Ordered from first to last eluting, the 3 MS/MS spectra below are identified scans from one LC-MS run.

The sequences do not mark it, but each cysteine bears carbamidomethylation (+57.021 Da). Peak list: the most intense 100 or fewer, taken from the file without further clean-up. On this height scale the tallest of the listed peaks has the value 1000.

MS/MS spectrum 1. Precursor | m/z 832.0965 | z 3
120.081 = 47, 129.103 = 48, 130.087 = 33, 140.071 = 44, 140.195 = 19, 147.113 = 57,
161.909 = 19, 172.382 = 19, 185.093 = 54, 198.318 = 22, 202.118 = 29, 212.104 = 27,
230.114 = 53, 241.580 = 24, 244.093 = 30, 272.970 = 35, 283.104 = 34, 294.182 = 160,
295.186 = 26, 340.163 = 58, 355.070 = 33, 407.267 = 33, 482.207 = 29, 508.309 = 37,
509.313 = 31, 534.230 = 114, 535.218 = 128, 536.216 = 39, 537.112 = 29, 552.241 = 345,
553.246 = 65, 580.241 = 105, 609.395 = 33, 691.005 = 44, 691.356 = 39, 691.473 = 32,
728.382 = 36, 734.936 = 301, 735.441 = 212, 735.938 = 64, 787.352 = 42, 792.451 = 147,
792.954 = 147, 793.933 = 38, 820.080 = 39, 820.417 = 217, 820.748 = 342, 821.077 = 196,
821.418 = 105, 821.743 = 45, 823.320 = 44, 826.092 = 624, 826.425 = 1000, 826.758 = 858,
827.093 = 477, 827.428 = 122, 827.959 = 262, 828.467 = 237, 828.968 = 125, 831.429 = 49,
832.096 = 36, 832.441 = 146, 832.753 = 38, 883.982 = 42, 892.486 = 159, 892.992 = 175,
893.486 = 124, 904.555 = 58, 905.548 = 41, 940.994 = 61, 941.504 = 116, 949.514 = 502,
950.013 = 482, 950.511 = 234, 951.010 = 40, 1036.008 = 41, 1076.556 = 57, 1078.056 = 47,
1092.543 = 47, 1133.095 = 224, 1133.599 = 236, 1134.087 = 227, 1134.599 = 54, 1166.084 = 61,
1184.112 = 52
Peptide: [Gln->pyro-Glu]-QTNNGVNEADGTIHRPISVTLFK (90%)
Monoisotopic mass: 2493.2612 Da
Cleavages seen: 10 of 22
Protein match: Spermatogenesis-associated protein 1 (SPATA1, Q5VX52)
Species: Homo sapiens
Explained peaks: 120.081 = F immonium | 129.103 = y1-18 | 130.087 = y1-17 | 147.113 = y1 | 185.093 = a2 | 244.093 = internal NE | 294.182 = y2 | 295.186 = y2 iso1 | 407.267 = y3 | 508.309 = y4 | 580.241 = b6-17 | 734.936 = y13^2+ | 735.441 = y13^2+ iso1 | 735.938 = y13^2+ iso2 | 787.352 = b15-17^2+ | 792.451 = y14^2+ | 792.954 = y14^2+ iso1 | 823.320 = b8-17 | 826.092 = precursor-18^3+ | 826.425 = precursor-18^3+ iso1 | 826.758 = precursor-18^3+ iso2 | 827.093 = precursor-18^3+ iso3 | 827.959 = y15^2+ | 828.467 = y15^2+ iso1 | 828.968 = y15^2+ iso2 | 832.096 = precursor^3+ | 883.982 = y16-17^2+ | 892.486 = y16^2+ | 892.992 = y16^2+ iso1 | 893.486 = y16^2+ iso2 | 904.555 = y8 | 940.994 = y17-17^2+ | 941.504 = y17-17^2+ iso1 | 949.514 = y17^2+ | 950.013 = y17^2+ iso1 | 950.511 = y17^2+ iso2 | 951.010 = y17^2+ iso3 | 1036.008 = b20-17^2+ | 1092.543 = b21-17^2+ | 1133.095 = y21-17^2+ | 1133.599 = y21-17^2+ iso1 | 1166.084 = b22-17^2+

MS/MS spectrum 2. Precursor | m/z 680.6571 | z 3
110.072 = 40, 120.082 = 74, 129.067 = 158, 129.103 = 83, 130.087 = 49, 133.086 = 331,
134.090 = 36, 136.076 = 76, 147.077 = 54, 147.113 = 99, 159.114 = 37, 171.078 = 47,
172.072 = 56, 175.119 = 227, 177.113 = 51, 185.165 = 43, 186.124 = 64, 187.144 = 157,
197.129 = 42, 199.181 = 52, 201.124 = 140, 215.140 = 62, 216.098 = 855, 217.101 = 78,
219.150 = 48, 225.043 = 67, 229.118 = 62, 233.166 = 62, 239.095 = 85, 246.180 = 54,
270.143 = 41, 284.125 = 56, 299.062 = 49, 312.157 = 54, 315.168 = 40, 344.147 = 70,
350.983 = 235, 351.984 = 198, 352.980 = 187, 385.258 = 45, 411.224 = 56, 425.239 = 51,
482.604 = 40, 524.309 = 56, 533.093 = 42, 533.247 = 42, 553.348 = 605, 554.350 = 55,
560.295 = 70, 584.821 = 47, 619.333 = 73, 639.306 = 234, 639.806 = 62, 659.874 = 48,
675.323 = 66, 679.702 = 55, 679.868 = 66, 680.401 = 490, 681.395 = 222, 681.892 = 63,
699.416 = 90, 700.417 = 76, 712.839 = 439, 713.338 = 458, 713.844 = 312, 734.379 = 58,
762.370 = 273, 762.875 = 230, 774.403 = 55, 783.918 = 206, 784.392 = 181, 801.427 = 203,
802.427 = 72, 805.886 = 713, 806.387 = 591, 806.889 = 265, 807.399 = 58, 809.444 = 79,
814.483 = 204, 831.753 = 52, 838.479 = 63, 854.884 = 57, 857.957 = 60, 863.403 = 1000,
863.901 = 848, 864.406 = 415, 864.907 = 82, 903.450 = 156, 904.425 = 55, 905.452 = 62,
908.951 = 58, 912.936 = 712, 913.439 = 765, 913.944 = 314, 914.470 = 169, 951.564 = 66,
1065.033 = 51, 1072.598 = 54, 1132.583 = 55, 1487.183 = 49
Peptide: TNVDSVFVNFQNDRNDR (99%)
Monoisotopic mass: 2038.9457 Da
Cleavages seen: 9 of 16
Protein match: Ornithine decarboxylase antizyme 3 (OAZ3, Q9UMX2)
Species: Homo sapiens
Explained peaks: 120.082 = F immonium | 175.119 = y1 | 216.098 = b2 | 217.101 = b2 iso1 | 315.168 = b3 | 560.295 = y4 | 639.306 = y10^2+ | 639.806 = y10^2+ iso1 | 675.323 = y5 | 712.839 = y11^2+ | 713.338 = y11^2+ iso1 | 713.844 = y11^2+ iso2 | 762.370 = y12^2+ | 762.875 = y12^2+ iso1 | 805.886 = y13^2+ | 806.387 = y13^2+ iso1 | 806.889 = y13^2+ iso2 | 854.884 = y14-17^2+ | 863.403 = y14^2+ | 863.901 = y14^2+ iso1 | 864.406 = y14^2+ iso2 | 864.907 = y14^2+ iso3 | 904.425 = y15-17^2+ | 912.936 = y15^2+ | 913.439 = y15^2+ iso1 | 913.944 = y15^2+ iso2

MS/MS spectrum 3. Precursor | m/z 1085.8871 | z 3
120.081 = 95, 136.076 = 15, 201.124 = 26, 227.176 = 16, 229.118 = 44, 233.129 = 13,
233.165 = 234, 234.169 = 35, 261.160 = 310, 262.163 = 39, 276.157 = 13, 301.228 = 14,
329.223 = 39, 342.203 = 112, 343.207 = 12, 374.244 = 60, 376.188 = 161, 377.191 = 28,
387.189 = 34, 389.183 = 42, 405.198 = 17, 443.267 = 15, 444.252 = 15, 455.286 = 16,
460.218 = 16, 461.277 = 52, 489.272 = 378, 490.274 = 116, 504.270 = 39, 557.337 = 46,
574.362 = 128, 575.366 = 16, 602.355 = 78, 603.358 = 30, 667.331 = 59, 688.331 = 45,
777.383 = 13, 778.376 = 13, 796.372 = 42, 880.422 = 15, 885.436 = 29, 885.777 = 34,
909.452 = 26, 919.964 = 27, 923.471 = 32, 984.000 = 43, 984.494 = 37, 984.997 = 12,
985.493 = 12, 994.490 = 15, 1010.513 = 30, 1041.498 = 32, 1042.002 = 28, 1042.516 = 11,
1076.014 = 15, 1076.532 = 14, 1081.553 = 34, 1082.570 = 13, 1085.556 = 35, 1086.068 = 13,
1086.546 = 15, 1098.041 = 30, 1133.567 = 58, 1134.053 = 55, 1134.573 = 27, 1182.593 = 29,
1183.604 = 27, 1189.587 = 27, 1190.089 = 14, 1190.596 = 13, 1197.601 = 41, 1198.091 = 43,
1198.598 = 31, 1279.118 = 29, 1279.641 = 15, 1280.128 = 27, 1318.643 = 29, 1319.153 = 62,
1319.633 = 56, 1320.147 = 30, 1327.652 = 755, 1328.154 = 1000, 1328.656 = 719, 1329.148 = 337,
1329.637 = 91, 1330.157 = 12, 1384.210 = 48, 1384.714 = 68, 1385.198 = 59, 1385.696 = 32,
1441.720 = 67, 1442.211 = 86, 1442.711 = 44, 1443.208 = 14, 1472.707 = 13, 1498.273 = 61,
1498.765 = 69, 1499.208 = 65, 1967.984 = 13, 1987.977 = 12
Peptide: LFLDIPYQALDQGNRESLTATLEYVEEK (99%)
Monoisotopic mass: 3254.6347 Da
Cleavages seen: 20 of 27
Protein match: Ornithine decarboxylase antizyme 3 (OAZ3, Q9UMX2)
Species: Homo sapiens
Explained peaks: 120.081 = F immonium | 136.076 = Y immonium | 201.124 = internal SL | 229.118 = internal LD | 233.165 = a2 | 234.169 = a2 iso1 | 261.160 = b2 | 262.163 = b2 iso1 | 276.157 = y2 | 342.203 = internal LDI | 343.207 = internal LDI iso1 | 374.244 = b3 | 376.188 = internal FLD | 377.191 = internal FLD iso1 | 387.189 = y3-18 | 389.183 = internal PYQ | 405.198 = y3 | 460.218 = internal PYQA | 461.277 = a4 | 489.272 = b4 | 490.274 = b4 iso1 | 504.270 = y4 | 574.362 = a5 | 575.366 = a5 iso1 | 602.355 = b5 | 603.358 = b5 iso1 | 667.331 = y5 | 688.331 = internal PYQALD | 778.376 = y6-18 | 796.372 = y6 | 909.452 = y7 | 919.964 = y16^2+ | 984.000 = y17^2+ | 984.494 = y17^2+ iso1 | 984.997 = y17^2+ iso2 | 985.493 = y17^2+ iso3 | 1010.513 = y8 | 1041.498 = y18^2+ | 1042.002 = y18^2+ iso1 | 1081.553 = y9 | 1098.041 = y19^2+ | 1133.567 = y20^2+ | 1182.593 = y10 | 1183.604 = y10 iso1 | 1197.601 = y21^2+ | 1279.118 = y22^2+ | 1318.643 = y23-18^2+ | 1319.153 = y23-17^2+ | 1327.652 = y23^2+ | 1328.154 = y23^2+ iso1 | 1328.656 = y23^2+ iso2 | 1329.148 = y23^2+ iso3 | 1384.210 = y24^2+ | 1384.714 = y24^2+ iso1 | 1441.720 = y25^2+ | 1442.211 = y25^2+ iso1 | 1442.711 = y25^2+ iso2 | 1443.208 = y25^2+ iso3 | 1498.273 = y26^2+ | 1498.765 = y26^2+ iso1

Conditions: Source species: Homo sapiens. Peptides were produced with trypsin as the protease. Ion dissociation was performed by HCD.